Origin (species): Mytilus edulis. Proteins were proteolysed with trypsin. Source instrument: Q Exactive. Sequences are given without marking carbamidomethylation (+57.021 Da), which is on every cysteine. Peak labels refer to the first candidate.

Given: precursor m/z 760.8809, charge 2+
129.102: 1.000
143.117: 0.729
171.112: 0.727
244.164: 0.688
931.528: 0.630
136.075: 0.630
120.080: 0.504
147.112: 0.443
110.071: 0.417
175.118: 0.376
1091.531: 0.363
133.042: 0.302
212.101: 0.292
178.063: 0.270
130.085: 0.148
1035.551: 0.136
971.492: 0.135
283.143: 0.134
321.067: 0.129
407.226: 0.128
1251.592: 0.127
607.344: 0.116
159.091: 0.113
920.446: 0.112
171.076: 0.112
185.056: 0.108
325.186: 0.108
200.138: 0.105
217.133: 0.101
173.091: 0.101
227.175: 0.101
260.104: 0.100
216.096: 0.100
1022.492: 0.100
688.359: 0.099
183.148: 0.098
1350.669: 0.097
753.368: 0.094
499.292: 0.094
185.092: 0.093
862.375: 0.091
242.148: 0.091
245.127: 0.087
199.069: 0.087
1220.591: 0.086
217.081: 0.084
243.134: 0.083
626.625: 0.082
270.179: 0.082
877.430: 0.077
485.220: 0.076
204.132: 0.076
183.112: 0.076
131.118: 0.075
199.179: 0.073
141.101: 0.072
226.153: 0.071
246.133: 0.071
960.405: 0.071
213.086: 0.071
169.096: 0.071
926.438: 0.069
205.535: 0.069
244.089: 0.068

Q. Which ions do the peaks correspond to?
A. 147.112 y1 +K; 244.164 y2 +P; 407.226 y3 +Y; 607.344 y5 +SI; 931.528 y8 +PNL; 1251.592 y10 +CC; 171.112 b2 +AV; 270.179 b3 +V; 129.102 y1-H2O; 130.085 y1-NH3; 226.153 y2-H2O; 143.117 a2; 325.186 internal-PNL; 688.359 internal-PNLSIY; 133.042 C(cam) immonium; 136.075 Y immonium

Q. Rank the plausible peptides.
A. AVVCCPNLSIYPK, 0.99

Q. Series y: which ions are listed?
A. y1, y2, y3, y5, y8 and y10.